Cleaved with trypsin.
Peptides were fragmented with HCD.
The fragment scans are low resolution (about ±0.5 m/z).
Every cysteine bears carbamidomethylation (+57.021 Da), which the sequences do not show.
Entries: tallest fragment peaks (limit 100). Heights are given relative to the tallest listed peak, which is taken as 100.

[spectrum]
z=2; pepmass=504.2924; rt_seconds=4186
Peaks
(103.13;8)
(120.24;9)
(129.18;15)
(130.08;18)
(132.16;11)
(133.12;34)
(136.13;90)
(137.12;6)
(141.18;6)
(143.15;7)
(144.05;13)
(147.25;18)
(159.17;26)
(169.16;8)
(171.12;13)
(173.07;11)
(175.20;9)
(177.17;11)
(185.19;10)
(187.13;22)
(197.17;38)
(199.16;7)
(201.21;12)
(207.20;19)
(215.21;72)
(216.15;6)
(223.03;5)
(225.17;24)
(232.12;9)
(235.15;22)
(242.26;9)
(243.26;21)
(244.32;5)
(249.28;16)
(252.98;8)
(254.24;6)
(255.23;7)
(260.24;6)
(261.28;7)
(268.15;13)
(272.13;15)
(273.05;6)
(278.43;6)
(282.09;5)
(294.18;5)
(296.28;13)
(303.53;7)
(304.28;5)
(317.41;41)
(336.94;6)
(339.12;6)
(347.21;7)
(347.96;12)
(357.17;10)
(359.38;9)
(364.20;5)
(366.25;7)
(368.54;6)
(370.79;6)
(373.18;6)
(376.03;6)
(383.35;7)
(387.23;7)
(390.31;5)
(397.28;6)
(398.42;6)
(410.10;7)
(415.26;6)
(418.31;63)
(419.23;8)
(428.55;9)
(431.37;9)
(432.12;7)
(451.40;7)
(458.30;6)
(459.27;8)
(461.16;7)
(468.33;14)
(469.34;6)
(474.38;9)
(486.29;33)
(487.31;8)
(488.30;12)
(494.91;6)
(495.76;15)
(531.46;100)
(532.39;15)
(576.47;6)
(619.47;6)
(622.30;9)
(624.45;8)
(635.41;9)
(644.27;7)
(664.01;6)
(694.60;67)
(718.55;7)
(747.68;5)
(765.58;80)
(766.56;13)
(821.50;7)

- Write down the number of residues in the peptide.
  Residue count: 9.

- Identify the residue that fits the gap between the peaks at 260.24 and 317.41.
  They sit 57.17 apart, and that matches glycine (G) (residue mass 57.02).

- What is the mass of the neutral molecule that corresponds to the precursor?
  Mass (neutral) 1006.570 Da, computed as (m/z − 1.00728) × 2.

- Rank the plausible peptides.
  ELAYLTGLK (prob. 99%)

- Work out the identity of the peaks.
  147.25  y(1)
260.24  y(2)
317.41  y(3)
418.31  y(4)
531.46  y(5)
694.60  y(6)
347.96  y(6) 2+
765.58  y(7)
243.26  b(2)
129.18  y(1)-H2O
242.26  y(2)-H2O
225.17  b(2)-H2O
296.28  b(3)-H2O
459.27  b(4)-H2O
215.21  a(2)
136.13  Imm-Y
419.23  y(4) M+1
532.39  y(5) M+1
766.56  y(7) M+1

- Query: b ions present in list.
  b2.

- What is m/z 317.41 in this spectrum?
  The signal at m/z 317.41 is annotated y(3): the last 3 residues (GLK), charge 1+.

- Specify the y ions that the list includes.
  y1, y2, y3, y4, y5, y6 and y7.

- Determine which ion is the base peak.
  m/z: 531.46 | Ion: y(5) | Description: the last 5 residues (LTGLK), charge 1+